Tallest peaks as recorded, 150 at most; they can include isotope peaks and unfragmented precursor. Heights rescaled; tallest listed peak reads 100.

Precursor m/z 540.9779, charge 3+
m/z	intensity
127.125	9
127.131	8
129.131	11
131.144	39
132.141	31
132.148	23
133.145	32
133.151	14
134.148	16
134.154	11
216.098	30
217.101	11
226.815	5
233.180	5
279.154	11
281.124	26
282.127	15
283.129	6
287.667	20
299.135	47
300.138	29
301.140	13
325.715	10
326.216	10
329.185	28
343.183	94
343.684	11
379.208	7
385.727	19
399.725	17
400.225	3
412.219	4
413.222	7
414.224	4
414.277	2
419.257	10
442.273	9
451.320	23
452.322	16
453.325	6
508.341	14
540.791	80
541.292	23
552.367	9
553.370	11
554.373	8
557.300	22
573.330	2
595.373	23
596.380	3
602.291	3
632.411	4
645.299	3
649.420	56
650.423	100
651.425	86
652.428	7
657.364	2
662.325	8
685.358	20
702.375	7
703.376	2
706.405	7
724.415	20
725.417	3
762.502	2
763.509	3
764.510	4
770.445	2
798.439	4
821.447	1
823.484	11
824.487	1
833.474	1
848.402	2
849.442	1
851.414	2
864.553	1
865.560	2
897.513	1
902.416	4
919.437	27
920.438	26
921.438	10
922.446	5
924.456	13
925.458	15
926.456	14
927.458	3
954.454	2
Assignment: (tmtpro)-HDQIVESGK(tmtpro) (prob. 0.99)
Formula: C58[13C]14H119N15[15N]4O22 | Calculated mass: 1619.9128 Da | Precursor mass error: -0.6 ppm | Explained intensity: 36% | Bond coverage: 8 of 8 | Source protein: DUF4142 domain-containing protein (Bd0172, Q6MRB8) | Protein positions: 191-199 | Protein's organism: Bdellovibrio bacteriovorus
Fragment annotation: 127.125 -> tag reporter, 127.131 -> tag reporter, 129.131 -> tag reporter, 131.144 -> tag reporter, 132.141 -> tag reporter, 132.148 -> tag reporter, 133.145 -> tag reporter, 133.151 -> tag reporter, 134.148 -> tag reporter, 134.154 -> tag reporter, 279.154 -> b2(2+), 343.183 -> b3(2+), 343.684 -> b3(2+) M+1, 399.725 -> b4(2+), 400.225 -> b4(2+) M+1, 414.277 -> a1, 442.273 -> b1, 451.320 -> y1, 508.341 -> y2, 557.300 -> b2, 595.373 -> y3, 596.380 -> y3 M+1, 657.364 -> a3, 685.358 -> b3, 706.405 -> y4-18, 724.415 -> y4, 725.417 -> y4 M+1, 770.445 -> a4, 798.439 -> b4, 823.484 -> y5, 824.487 -> y5 M+1, 897.513 -> b5

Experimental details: The sample was obtained from Bdellovibrio bacteriovorus HD100. Digested with trypsin. MS/MS acquired on Orbitrap Fusion Lumos.